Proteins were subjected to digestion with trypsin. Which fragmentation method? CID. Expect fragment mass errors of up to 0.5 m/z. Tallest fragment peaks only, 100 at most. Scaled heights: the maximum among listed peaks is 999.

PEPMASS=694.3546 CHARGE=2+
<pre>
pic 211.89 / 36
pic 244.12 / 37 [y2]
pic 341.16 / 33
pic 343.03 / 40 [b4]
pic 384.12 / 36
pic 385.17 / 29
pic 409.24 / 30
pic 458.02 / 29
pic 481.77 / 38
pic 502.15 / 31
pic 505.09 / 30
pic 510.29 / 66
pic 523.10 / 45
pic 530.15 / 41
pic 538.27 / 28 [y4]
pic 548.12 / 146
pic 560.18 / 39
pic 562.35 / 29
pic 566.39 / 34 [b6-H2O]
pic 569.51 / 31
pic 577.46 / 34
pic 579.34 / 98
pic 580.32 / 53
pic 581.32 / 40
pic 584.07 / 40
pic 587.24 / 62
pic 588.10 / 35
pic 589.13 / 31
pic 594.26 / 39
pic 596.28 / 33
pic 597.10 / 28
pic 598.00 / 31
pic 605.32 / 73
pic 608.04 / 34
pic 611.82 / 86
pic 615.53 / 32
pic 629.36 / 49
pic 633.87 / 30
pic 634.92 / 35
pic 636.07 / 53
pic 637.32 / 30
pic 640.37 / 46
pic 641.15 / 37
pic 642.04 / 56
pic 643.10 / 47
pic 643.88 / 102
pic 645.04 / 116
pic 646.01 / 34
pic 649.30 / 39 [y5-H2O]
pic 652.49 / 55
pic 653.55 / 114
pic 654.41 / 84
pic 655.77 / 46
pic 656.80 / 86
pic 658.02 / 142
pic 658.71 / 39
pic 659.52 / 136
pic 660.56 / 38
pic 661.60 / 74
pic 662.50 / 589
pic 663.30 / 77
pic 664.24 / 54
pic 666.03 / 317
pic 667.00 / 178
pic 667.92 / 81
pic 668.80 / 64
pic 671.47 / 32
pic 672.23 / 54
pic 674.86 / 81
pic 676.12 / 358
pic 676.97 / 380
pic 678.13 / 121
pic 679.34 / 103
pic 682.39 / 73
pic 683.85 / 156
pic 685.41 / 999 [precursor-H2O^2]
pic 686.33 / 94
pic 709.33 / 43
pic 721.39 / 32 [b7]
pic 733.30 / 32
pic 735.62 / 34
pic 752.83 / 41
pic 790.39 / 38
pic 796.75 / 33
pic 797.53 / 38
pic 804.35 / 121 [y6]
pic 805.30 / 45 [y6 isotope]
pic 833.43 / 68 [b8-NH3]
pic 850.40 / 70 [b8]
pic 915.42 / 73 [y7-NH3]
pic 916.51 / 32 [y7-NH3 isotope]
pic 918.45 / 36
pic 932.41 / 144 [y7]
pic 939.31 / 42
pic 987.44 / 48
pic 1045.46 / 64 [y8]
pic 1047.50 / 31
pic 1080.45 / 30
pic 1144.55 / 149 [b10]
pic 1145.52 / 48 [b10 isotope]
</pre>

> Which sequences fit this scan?
ASALIQHEFM[Oxidation]PK (prob. 99%)

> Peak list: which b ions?
b4, b7, b8 and b10.

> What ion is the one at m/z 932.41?
m/z 932.41 = y7; the last 7 residues (QHEFMPK), charge 1+.

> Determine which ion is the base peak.
The identity of the m/z 685.41 peak is precursor-H2O^2: the whole peptide after loss of water.